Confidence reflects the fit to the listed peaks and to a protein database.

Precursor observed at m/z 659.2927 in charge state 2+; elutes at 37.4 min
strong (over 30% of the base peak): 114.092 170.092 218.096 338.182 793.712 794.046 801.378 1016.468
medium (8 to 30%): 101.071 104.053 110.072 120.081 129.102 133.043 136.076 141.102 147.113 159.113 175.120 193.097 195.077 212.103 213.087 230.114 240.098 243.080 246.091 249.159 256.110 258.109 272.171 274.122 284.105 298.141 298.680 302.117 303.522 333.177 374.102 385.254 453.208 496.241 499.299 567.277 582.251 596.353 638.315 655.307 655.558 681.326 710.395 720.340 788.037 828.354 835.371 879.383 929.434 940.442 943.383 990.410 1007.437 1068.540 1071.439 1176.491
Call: (+42.01)-VC(+57.02)SQYAAYGEK - 85% / other - 15%
Mods: acetylation on the N-terminus and carbamidomethylation on C2
Calculated monoisotopic mass: 1316.5707 Da
Error: +0.1 ppm
Intensity explained: 35%
Backbone bonds with an ion: 9 of 10
Organism: Homo sapiens
Measured neutral mass: 1316.571 Da
Order not fixed by the main ion series: G9-E10
Assigned peaks: imm. Q 101.071 | a(1) 114.092 | y(1)-H2O 129.102 | imm. C(cam) 133.043 | imm. Y 136.076 | y(1) 147.113 | a(2) 274.122 | b(2)-H2O 284.105 | b(2) 302.117 | y(3) 333.177 | y(4) 496.241 | y(5) 567.277 | y(6) 638.315 | y(7) 801.378 | y(8) 929.434 | y(9) 1016.468 | y(10) 1176.491

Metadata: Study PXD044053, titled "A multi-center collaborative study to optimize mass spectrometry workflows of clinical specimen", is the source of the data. Sample organism: Homo sapiens. Round-robin benchmarking of clinical proteomics workflows: six laboratories analysed the same pooled human plasma and cerebrospinal fluid samples with their own best-practice sample preparation and LC-MS setups, in two rounds before and after sharing protocols. Workflows were compared for identifications, data completeness, retention time and quantitative precision, and inter-laboratory reproducibility. The protease used was trypsin. Note that fragmentation was by HCD.